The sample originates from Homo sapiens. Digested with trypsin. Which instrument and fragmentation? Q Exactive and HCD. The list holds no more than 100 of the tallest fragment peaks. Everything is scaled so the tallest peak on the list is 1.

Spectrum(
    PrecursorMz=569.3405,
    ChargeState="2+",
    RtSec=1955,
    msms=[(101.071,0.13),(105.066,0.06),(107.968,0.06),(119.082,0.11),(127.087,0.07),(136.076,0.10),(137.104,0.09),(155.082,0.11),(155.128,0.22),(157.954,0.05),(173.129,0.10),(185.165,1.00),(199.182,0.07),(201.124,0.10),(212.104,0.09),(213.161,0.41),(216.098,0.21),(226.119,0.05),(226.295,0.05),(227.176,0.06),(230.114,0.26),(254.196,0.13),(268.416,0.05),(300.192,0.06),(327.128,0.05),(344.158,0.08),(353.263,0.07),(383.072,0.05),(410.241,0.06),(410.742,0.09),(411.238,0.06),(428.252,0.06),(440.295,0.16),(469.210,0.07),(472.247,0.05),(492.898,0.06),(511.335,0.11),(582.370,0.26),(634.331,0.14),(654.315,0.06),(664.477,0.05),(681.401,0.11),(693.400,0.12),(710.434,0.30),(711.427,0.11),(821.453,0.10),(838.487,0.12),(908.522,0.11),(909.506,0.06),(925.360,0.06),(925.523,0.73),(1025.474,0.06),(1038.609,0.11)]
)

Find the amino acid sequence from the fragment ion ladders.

Neutral precursor mass: 1136.666 Da, from m/z 569.3405 at charge 2+.

y ladder (C-terminus first), start = water + proton (19.018):
y1 155.128: +136.110 = K(+8.01)
y2 254.196: +99.068 = V
y3 353.263: +99.067 = V
y4 440.295: +87.032 = S
y5 511.335: +71.040 = A
y6 582.370: +71.035 = A
y7 710.434: +128.064 = Q
y8 838.487: +128.053 = Q
y9 925.523: +87.036 = S
y10 1038.609: +113.086 = L/I
Between the last y ion and the whole peptide (MH+): 99.06 = V

We read the b series from the N-terminus, starting from a proton (1.007):
b2 213.161: +212.154 = a gap consistent with L/I + V
b3 300.192: +87.031 = S
b4 428.252: +128.060 = Q

Match: VLSQQAASVVK[Label:13C(6)15N(2)], calculated mass 1136.664 Da. The steps do not tell L from I, so the letters chosen there are not shown by the ladders.

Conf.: 99%
Ion assignments: 155.128 = y1, 254.196 = y2, 353.263 = y3, 440.295 = y4, 511.335 = y5, 582.370 = y6, 710.434 = y7, 838.487 = y8, 925.523 = y9, 1038.609 = y10, 213.161 = b2, 300.192 = b3, 428.252 = b4, 693.400 = y7-NH3, 410.742 = y8-H2O++, 411.238 = y8-NH3++, 410.241 = b4-H2O, 185.165 = a2, 173.129 = internal-LS-CO, 201.124 = internal-LS, 212.104 = internal-AAS-H2O, 216.098 = internal-SQ, 230.114 = internal-AAS, 344.158 = internal-SQQ, 101.071 = imm. Q